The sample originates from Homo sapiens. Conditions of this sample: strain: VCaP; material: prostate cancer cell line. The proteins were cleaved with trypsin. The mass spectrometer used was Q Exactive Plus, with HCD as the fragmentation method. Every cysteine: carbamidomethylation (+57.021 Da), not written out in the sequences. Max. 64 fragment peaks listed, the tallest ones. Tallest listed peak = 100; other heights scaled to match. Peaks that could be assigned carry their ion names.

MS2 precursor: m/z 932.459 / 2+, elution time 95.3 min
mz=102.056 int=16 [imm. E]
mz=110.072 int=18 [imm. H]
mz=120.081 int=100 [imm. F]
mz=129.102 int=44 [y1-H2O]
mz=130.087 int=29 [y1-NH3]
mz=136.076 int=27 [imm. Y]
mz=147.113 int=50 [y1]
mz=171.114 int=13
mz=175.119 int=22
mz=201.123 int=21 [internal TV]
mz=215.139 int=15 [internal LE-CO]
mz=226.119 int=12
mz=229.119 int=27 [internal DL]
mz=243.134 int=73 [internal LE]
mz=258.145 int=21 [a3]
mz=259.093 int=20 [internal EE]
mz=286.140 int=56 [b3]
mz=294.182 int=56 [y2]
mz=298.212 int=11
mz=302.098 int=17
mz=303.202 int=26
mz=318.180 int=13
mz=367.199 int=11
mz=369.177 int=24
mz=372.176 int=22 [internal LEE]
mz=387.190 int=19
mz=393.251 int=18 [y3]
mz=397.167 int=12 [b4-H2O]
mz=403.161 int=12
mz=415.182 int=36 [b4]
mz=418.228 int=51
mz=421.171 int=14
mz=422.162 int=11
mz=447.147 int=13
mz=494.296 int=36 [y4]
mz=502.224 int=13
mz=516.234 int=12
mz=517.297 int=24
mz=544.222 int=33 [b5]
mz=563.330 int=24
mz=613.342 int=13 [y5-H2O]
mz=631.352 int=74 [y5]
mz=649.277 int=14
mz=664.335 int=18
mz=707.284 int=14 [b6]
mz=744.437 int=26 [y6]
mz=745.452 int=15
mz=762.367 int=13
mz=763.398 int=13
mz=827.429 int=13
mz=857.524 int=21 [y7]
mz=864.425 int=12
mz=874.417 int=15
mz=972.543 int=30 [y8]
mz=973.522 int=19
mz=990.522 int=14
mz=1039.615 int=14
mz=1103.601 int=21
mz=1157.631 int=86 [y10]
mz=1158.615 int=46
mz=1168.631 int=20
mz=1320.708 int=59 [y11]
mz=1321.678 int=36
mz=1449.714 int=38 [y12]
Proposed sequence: GDLEEYGQDLLHTVFK (prob. 0.99)
Mods: none; Formula: C84H126N20O28; Calculated monoisotopic mass: 1862.9050 Da; Matched intensity: 64%; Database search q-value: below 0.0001; Organism: Homo sapiens; Stretches of unproven order: G1-L3, G7-Q8
Likely also present: LGFSEVELVQM(ox)VVDGVK (2+), giving 171.114 is b2, 303.202 is y3, 318.180 is b3, 418.228 is y4, 517.297 is y5, 762.367 is b7, 763.398 is y7, 990.522 is y9